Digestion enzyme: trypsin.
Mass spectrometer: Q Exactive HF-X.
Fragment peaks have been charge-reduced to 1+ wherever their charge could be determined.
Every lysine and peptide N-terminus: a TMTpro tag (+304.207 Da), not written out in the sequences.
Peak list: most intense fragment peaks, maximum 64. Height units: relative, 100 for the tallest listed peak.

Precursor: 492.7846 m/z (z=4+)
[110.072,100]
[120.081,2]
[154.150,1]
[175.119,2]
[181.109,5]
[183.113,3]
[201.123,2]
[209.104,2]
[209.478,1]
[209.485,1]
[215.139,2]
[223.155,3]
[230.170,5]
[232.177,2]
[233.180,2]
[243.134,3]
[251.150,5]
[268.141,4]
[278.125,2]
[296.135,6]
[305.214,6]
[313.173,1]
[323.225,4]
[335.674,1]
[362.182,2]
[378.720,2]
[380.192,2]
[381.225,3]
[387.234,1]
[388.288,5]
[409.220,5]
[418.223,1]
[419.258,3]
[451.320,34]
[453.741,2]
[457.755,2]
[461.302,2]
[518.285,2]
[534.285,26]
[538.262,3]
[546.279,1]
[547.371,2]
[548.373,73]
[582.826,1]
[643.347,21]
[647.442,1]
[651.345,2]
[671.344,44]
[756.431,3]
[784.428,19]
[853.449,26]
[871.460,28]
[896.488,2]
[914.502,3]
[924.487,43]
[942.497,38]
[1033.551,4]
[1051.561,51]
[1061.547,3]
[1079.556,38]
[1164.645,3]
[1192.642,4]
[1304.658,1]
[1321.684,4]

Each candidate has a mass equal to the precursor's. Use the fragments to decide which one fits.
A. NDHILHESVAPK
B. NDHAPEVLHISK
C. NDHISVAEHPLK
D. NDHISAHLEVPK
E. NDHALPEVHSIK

Answer: D
Matched b and y ions: 6 for A, 4 for B, 6 for C, 12 for D and 4 for E.

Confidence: confident, 99%
Marked peaks: 451.320 (y1+) | 548.373 (y2+) | 647.442 (y3+) | 419.258 (b1+) | 534.285 (b2+) | 671.344 (b3+) | 784.428 (b4+) | 871.460 (b5+) | 942.497 (b6+) | 1079.556 (b7+) | 1192.642 (b8+) | 1321.684 (b9+) | 853.449 (b5-H2O+) | 924.487 (b6-H2O+) | 1061.547 (b7-H2O+) | 1304.658 (b9-NH3+) | 643.347 (a3+) | 756.431 (a4+) | 914.502 (a6+) | 1051.561 (a7+) | 1164.645 (a8+) | 181.109 (int. AH-CO) | 183.113 (int. IS-H2O) | 201.123 (int. IS) | 209.104 (int. AH) | 215.139 (int. LE-CO) | 223.155 (int. HI-CO) | 243.134 (int. LE) | 251.150 (int. HI) | 278.125 (int. SAH-H2O) | 296.135 (int. SAH) | 362.182 (int. HLE-H2O) | 380.192 (int. HLE) | 409.220 (int. HISA) | 110.072 (imm H) | 305.214 (whole tag)